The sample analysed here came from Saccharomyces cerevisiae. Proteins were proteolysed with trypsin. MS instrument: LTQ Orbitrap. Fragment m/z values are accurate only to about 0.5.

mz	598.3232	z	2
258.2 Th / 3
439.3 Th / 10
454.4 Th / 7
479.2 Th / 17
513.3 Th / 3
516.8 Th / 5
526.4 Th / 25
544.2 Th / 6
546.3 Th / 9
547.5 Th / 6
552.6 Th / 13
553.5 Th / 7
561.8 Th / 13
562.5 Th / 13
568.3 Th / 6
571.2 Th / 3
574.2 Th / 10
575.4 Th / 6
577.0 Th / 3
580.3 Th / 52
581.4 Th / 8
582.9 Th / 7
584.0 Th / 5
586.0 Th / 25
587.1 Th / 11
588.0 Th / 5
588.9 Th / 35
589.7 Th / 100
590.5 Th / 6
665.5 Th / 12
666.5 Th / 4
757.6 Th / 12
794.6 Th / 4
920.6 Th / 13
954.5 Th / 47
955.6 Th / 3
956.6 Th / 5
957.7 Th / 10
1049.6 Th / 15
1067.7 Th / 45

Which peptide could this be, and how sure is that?
KIC(cam)ELLYEK, probability 0.99

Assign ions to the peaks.
258.2 y2-H2O; 439.3 y3; 513.3 b4-H2O; 589.7 precursor-H2O++; 665.5 y5; 666.5 y5 13C; 757.6 b6; 794.6 y6; 920.6 b7; 954.5 y7; 955.6 y7 13C; 1049.6 b8; 1067.7 y8

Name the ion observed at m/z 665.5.
The peak at m/z 665.5 comes from y5, that is, the last 5 residues (LLYEK), charge 1+.